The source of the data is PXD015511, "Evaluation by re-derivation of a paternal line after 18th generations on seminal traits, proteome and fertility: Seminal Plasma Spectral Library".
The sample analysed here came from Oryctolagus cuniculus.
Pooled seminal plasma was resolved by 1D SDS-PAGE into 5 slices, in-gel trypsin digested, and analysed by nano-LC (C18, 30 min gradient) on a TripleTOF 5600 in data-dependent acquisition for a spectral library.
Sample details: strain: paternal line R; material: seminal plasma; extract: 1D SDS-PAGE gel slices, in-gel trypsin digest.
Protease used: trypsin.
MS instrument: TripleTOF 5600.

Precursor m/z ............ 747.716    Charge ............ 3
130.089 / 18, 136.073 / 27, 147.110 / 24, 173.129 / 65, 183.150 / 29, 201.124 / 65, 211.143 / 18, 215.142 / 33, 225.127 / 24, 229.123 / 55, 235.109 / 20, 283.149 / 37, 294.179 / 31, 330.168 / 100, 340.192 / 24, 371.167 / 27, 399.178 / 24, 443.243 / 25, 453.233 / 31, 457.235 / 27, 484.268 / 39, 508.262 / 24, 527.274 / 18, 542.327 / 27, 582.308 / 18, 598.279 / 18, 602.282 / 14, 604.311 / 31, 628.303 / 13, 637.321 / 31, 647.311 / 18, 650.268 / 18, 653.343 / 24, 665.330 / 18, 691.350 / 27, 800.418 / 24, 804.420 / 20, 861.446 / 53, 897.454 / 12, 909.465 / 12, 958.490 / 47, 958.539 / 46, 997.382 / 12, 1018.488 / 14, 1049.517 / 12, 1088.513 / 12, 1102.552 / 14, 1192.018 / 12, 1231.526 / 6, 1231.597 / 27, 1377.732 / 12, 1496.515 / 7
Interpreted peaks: {"imm(Y)": 136.073, "y1": 147.110, "a2": 173.129, "int(PI-CO)": 183.150, "b2": 201.124, "int(PI)": 211.143, "y3^2": 229.123, "int(SF)": 235.109, "y2": 294.179, "b3": 330.168, "b4": 443.243, "b5": 542.327, "y4": 604.311, "b6-H2O": 653.343, "int(PGLSFY)": 665.330, "y5": 691.350, "b7": 800.418, "y6": 804.420, "y7": 861.446, "b8": 897.454, "y8": 958.490, "y10": 1102.552, "y11": 1231.597}
Leading candidate: TVELVEEPIEGSPGLSFYFK
Posterior probability: 99%
Modifications: none
Protein match: Beta-mannosidase (MANBA, G1SZJ7)
Organism: Oryctolagus cuniculus
Observed mass: 2240.126 Da
Stretches of unproven order: T1-V2, G11-S12